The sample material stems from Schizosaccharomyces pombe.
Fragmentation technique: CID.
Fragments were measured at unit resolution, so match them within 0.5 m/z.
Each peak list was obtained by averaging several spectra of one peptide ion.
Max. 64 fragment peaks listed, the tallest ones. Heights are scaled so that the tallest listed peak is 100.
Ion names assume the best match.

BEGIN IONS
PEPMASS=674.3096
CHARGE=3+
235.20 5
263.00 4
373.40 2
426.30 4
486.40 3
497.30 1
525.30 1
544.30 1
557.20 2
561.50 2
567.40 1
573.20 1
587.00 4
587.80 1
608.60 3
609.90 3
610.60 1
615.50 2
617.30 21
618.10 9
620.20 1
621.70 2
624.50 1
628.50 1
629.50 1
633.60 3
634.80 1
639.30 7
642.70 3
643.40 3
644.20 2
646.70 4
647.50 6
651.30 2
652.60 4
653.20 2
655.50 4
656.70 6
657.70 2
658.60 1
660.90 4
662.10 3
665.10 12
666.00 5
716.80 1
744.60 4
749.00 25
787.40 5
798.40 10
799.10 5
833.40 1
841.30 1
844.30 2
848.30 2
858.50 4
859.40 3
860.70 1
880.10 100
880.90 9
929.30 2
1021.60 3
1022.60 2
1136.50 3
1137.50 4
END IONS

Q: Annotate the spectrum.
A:
- y10^2, 609.90
- y12^2 +YD, 749.00
- y13^2 +V, 798.40
- y14^2 +Y, 880.10
- b2 +YV, 263.00

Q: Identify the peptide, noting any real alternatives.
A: YVYVYDNM(+15.99)GTEIHC(+57.02)LK [high, 99%]

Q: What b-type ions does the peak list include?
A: b2.

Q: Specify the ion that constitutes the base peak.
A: m/z 880.10 = y14^2; the last 14 residues (YVYDNMGTEIHCLK), charge 2+.